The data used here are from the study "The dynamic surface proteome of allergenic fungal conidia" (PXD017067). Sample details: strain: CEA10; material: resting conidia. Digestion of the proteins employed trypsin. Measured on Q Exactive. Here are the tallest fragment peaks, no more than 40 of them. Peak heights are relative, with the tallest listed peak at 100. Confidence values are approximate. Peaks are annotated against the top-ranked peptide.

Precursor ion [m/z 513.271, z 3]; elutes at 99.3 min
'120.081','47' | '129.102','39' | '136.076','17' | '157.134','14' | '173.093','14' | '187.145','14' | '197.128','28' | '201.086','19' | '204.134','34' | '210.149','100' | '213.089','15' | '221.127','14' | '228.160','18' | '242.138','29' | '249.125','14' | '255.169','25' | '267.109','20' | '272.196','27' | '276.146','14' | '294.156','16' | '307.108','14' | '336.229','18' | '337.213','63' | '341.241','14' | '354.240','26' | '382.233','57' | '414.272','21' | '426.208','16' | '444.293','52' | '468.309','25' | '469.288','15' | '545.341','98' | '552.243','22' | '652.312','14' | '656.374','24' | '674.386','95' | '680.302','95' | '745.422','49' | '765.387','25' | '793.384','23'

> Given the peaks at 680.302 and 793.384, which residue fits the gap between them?
The spacing of 113.082 matches leucine or isoleucine (L/I), whose residue mass is 113.084.

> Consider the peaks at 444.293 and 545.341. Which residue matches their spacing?
The observed gap, 101.048, agrees with the residue mass of threonine (T), 101.048.

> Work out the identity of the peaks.
y4 = 444.293, y5 +T = 545.341, y6 +E = 674.386, y7 +A = 745.422, b3 +GVH = 294.156, b5 +EE = 552.243, b7 +AG = 680.302, b8 +L = 793.384, y6-H2O = 656.374, b3-H2O = 276.146, a2 = 129.102, a8 = 765.387, int(EA-CO) = 173.093, int(EA) = 201.086, int(HE) = 267.109

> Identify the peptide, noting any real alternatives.
GVHEEAGLAETGRVL (prob. 0.99)

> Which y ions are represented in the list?
y4, y5, y6 and y7.

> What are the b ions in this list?
b3, b5, b7 and b8.

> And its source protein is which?
ATP synthase subunit alpha (AFUA_8G05320, Q4WC88, Aspergillus fumigatus), residues 64 to 78.

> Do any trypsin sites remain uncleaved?
Yes; the enzyme missed 1, after R13.